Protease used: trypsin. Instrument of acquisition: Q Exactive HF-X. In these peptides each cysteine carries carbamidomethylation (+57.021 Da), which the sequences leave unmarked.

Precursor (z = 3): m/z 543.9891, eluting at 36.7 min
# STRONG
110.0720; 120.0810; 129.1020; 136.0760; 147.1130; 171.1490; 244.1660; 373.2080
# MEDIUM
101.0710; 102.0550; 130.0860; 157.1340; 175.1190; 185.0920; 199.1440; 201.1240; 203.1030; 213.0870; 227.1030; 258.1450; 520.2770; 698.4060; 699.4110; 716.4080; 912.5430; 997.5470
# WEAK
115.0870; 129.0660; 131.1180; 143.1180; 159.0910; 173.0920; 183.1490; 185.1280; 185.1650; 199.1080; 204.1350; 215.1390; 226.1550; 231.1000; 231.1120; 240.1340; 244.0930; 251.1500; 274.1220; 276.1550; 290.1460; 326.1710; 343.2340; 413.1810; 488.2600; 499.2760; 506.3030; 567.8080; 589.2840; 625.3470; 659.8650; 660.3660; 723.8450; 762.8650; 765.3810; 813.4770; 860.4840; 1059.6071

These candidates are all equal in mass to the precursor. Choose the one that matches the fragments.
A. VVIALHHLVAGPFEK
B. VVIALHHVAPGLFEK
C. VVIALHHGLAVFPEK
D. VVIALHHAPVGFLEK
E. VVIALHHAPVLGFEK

Option C: VVIALHHGLAVFPEK.

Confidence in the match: firm, 99%
Fragment assignments: y_1-H2O at 129.1020 | a_2 at 171.1490 | imm F at 120.0810 | y_1 at 147.1130 | y_3 at 373.2080 | imm H at 110.0720 | y_1-NH3 at 130.0860 | b_2 at 199.1440 | imm E at 102.0550 | y_9 at 997.5470 | y_2-H2O at 258.1450 | int. IA-CO at 157.1340 | y_4 at 520.2770 | y_13 2+ at 716.4080 | int. PE at 227.1030 | y_8 at 860.4840 | int. IA at 185.1280 | y_10 2+ at 567.8080 | y_2 at 276.1550 | int. PE-CO at 199.1080 | y_12 2+ isotope at 660.3660 | int. LH at 251.1500 | y_9 2+ at 499.2760 | b_10 2+ at 506.3030 | y_12 2+ at 659.8650